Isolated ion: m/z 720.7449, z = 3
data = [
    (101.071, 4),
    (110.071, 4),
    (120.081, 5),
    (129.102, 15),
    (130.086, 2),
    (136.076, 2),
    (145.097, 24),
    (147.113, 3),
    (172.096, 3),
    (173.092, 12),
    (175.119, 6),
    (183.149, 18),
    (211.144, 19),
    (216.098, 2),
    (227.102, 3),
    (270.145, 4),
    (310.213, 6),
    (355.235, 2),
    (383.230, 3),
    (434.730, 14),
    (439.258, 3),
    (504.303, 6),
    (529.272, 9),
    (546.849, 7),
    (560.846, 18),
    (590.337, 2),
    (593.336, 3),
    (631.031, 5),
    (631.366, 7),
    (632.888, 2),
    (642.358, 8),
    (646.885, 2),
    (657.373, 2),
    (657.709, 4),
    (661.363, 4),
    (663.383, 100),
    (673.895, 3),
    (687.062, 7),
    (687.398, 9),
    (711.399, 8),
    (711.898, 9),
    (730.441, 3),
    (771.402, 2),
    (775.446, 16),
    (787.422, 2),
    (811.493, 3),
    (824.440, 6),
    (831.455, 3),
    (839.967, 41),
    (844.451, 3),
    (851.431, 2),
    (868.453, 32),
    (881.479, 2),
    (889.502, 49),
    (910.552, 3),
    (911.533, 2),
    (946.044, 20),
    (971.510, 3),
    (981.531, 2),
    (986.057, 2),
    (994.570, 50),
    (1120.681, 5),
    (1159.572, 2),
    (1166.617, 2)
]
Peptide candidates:
1. TAPLVEKVRGQIPELPQER, 99%
Mods: none
Mass error: +3.1 ppm
Explained intensity: 81%
Backbone bonds with an ion: 14 of 18
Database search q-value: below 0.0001
From protein: Aspartyl/glutamyl-tRNA(Asn/Gln) amidotransferase subunit B (gatB, B2UMA7)
Protein's organism: Akkermansia muciniphila
Precursor neutral mass: 2159.213 Da
Order taken from the database: V8-R9, G10-Q11, P16-E18
Peak identities: 101.071 (immonium Q); 145.097 (a(2)); 173.092 (b(2)); 175.119 (y(1)); 183.149 (internal PL-28); 211.144 (internal PL); 227.102 (internal PE); 270.145 (b(3)); 310.213 (internal PLV); 355.235 (a(4)); 383.230 (b(4)); 434.730 (y(7)^2+); 439.258 (internal PLVE); 529.272 (y(4)); 593.336 (b(6)-18); 631.031 (y(16)^3+); 631.366 (y(16)^3+ M+1); 642.358 (y(5)); 646.885 (b(12)^2+); 663.383 (y(17)^3+); 687.062 (y(18)^3+); 687.398 (y(18)^3+ M+1); 711.399 (y(12)^2+); 711.898 (y(12)^2+ M+1); 771.402 (y(6)); 775.446 (y(13)^2+); 831.455 (y(14)-17^2+); 839.967 (y(14)^2+); 851.431 (y(7)-17); 868.453 (y(7)); 889.502 (y(15)^2+); 946.044 (y(16)^2+); 981.531 (y(8)); 986.057 (y(17)-17^2+); 994.570 (y(17)^2+); 1166.617 (y(10))

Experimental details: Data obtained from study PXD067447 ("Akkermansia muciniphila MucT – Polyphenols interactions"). Species sampled: Akkermansia muciniphila ATCC BAA-835. Sample details: strain: MucT (ATCC BAA-835); material: cells; medium: basal medium; treatment: vehicle control; time: 21 h. The protease here was trypsin. Setup: Orbitrap Exploris 480, HCD.